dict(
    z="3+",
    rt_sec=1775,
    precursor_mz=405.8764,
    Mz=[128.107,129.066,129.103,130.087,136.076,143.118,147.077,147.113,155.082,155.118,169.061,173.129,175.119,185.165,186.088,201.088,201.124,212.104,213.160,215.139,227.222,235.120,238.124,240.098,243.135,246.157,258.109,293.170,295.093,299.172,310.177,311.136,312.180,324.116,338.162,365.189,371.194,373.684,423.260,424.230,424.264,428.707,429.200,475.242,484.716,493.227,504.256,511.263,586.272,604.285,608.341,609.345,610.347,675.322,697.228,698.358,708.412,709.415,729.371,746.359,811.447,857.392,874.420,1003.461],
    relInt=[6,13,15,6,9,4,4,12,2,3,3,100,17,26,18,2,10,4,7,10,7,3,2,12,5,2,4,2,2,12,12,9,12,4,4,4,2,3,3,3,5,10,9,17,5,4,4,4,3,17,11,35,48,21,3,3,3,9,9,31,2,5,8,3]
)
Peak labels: 175.119 = y1 | 312.180 = y2 | 475.242 = y3 | 238.124 = y3++ | 604.285 = y4 | 675.322 = y5 | 338.162 = y5++ | 746.359 = y6 | 373.684 = y6++ | 874.420 = y7 | 1003.461 = y8 | 213.160 = b2 | 586.272 = y4-H2O | 857.392 = y7-NH3 | 428.707 = y7-H2O++ | 429.200 = y7-NH3++ | 493.227 = y8-H2O++ | 185.165 = a2 | 371.194 = internal LEQ | 136.076 = Y immonium
Candidate: VLEQAAEYHR 99%
Modified residues: none
Theoretical neutral mass: 1214.6044 Da
Mass error: +2.5 ppm
Intensity explained: 32%
Bond coverage: 8 of 9
Taxon: Danio rerio

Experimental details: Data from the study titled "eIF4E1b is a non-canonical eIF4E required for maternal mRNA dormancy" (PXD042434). The origin of the sample is Danio rerio. Digest: trypsin. Fragmented by HCD.